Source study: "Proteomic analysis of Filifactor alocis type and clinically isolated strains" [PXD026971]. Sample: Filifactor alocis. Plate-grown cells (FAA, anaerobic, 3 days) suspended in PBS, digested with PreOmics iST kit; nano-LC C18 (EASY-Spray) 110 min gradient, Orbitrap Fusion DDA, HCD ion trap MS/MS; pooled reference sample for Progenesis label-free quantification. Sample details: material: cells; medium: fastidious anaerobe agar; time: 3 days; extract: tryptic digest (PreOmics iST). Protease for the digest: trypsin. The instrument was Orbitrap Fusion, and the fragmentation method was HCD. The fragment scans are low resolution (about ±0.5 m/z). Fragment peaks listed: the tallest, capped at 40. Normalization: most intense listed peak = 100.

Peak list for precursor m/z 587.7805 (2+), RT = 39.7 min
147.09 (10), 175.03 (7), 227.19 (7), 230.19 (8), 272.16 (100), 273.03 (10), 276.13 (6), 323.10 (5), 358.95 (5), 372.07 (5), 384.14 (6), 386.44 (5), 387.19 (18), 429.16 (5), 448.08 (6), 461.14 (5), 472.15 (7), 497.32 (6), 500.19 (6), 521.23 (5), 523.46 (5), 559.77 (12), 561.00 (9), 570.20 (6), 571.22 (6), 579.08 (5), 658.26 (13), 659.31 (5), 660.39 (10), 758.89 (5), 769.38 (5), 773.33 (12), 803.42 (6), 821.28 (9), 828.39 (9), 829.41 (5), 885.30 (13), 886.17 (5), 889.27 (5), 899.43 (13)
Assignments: y1 +R = 175.03 | y2 +P = 272.16 | y3 +D = 387.19 | y5 +SP = 571.22 | y6 +S = 658.26 | y8 +GI = 828.39 | y9 +A = 899.43 | b2 +QM(ox) = 276.13 | b5-17 = 500.19 | b9-18 = 885.30 | y6 iso1 = 659.31 | y8 iso1 = 829.41 | b9-18 iso1 = 886.17
Peptide call: QM(ox)AGISSPDPR
Certainty: very high, 99%
Competing matches: none
Modified residues: oxidation on M2
Theoretical neutral mass: 1173.5448 Da
Error: +1.4 ppm
Explained intensity: 53%
Bonds covered: 7 of 10
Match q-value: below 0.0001
Organism: Filifactor alocis
Measured neutral mass: 1173.546 Da
Order taken from the database: Q1-M2, G4-I5, S7-P8